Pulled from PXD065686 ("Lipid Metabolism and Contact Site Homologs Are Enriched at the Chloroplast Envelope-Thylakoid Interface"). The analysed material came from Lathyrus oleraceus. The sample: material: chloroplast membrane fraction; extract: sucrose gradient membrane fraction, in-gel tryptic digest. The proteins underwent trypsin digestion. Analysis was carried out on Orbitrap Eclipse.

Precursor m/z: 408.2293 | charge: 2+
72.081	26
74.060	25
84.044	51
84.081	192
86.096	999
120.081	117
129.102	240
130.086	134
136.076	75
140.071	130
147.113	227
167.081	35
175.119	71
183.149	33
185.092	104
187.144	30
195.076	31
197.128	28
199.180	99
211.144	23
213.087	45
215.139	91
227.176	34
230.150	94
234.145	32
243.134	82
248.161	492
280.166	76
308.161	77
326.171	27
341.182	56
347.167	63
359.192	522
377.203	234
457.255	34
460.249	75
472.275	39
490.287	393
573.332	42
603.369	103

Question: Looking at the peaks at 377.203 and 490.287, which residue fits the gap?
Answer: The distance between the peaks is 113.084, which fits the residue mass of leucine or isoleucine (L/I), 113.084.

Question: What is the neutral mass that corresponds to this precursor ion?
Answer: The value is 814.444 Da, the product of (m/z − 1.00728) and 2.

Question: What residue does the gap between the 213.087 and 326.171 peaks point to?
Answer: The spacing of 113.084 matches leucine or isoleucine (L/I), whose residue mass is 113.084.

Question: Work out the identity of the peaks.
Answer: 147.113 y1 +K; 248.161 y2 +T; 377.203 y3 +E; 490.287 y4 +L; 603.369 y5 +L; 213.087 b2 +[Gln->pyro-Glu]-QT; 326.171 b3 +L; 129.102 y1-H2O; 130.086 y1-NH3; 230.150 y2-H2O; 359.192 y3-H2O; 472.275 y4-H2O; 195.076 b2-H2O; 308.161 b3-H2O; 84.044 a1; 185.092 a2; 187.144 int TL-CO; 197.128 int TL-H2O; 199.180 int LL-CO; 215.139 int TL; 227.176 int LL; 243.134 int LE; 74.060 imm(T); 84.081 imm(K-NH3); 86.096 imm(L/I)

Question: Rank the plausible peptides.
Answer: [Gln->pyro-Glu]-QTLLETK
Probability correct: 99%

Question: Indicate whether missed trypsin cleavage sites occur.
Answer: No, none.

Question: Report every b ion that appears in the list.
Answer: b2 and b3.